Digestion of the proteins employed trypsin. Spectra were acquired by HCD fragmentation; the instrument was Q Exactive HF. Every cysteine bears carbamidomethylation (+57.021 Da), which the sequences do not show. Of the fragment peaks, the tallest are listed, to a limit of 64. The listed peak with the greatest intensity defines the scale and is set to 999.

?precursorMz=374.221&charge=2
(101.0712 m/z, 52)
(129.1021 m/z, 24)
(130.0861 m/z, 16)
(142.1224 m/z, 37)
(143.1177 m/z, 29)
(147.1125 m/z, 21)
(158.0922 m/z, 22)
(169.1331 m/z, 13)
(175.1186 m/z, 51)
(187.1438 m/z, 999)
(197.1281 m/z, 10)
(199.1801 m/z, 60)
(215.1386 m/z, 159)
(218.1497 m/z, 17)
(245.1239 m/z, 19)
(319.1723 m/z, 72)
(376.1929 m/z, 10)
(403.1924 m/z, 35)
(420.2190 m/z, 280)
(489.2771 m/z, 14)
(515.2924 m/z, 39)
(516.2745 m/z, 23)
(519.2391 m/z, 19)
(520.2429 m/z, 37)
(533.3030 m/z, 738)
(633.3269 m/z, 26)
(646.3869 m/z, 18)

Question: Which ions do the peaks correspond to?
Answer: 175.1186 y1, 319.1723 y3, 420.2190 y4, 533.3030 y5, 646.3869 y6, 215.1386 b2, 158.0922 y1-17, 245.1239 y2-17, 403.1924 y4-17, 515.2924 y5-18, 516.2745 y5-17, 197.1281 b2-18, 187.1438 a2

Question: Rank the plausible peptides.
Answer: TIITGSR [near certain]

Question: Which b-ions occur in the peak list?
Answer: b2.

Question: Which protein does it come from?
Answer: Pectinesterase/pectinesterase inhibitor 3 (PME3, O49006, Arabidopsis thaliana), residues 342 to 348 (shared; other genes: 6).

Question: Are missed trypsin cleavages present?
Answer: Count: 0.